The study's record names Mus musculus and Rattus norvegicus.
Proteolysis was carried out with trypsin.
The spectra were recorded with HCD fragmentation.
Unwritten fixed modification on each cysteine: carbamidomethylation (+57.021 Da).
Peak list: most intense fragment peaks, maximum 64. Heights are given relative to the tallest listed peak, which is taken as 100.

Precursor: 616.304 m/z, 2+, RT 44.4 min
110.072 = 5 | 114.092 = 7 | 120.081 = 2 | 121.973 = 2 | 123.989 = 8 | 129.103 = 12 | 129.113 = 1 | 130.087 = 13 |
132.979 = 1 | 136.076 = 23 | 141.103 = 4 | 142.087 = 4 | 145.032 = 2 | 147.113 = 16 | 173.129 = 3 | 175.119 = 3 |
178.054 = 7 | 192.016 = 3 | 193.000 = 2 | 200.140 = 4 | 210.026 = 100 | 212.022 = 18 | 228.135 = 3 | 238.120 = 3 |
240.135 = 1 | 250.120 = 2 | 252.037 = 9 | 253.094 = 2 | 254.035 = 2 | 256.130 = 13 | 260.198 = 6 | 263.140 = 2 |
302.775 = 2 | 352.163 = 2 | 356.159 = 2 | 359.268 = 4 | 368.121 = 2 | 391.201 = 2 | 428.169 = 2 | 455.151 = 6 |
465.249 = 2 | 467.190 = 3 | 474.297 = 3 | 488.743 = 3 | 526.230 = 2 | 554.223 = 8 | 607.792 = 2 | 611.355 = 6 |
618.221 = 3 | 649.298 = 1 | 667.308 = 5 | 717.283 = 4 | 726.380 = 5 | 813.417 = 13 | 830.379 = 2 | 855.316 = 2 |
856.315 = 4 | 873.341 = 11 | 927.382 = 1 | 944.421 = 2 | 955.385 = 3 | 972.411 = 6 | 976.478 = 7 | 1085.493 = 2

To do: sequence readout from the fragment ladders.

A neutral mass of 1230.593 Da follows from the precursor at m/z 616.304 with charge 2+.

y ions: C-terminus first, starting mass water plus a proton (19.018):
y1 147.113: +128.095 = K
y2 260.198: +113.085 = L/I
y3 359.268: +99.070 = V
y4 474.297: +115.029 = D
y5 611.355: +137.058 = H
y6 726.380: +115.025 = D
y7 813.417: +87.037 = S
y8 976.478: +163.061 = Y
Delta mass, final y ion to intact peptide (MH+): 255.12 = an unassigned stretch

b ions read from the N-terminal end; the starting point is a proton (1.007):
b1 142.087: +141.080 = L/I with the terminal +27.99
b2 256.130: +114.043 = N
b(n) 873.341: +617.211 = an unassigned stretch
b(n) 972.411: +99.070 = V
b(n) 1085.493: +113.082 = L/I
The whole peptide (MH+ - H2O) lies 128.10 above the last b ion, matching K

The sequence assigned to this spectrum is [+27.9949]-LNYSDHDVIK, and its computed mass is 1230.588 Da. Note that the steps do not separate L from I.

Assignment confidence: 85%
Fragment matches: 110.072 immonium H | 114.092 a1 | 129.103 y1-18 | 130.087 y1-17 | 136.076 immonium Y | 142.087 b1 | 147.113 y1 | 228.135 a2 | 238.120 b2-18 | 253.094 DH internal | 256.130 b2 | 260.198 y2 | 352.163 HDV internal | 359.268 y3 | 368.121 DHD internal | 391.201 a3 | 428.169 b7-18^2 | 455.151 SDHD internal | 465.249 HDVI internal | 467.190 DHDV internal | 474.297 y4 | 488.743 y8^2 | 607.792 parent-17^2 | 611.355 y5 | 726.380 y6 | 813.417 y7 | 856.315 b7-17 | 873.341 b7 | 944.421 a8 | 955.385 b8-17 | 972.411 b8 | 976.478 y8 | 1085.493 b9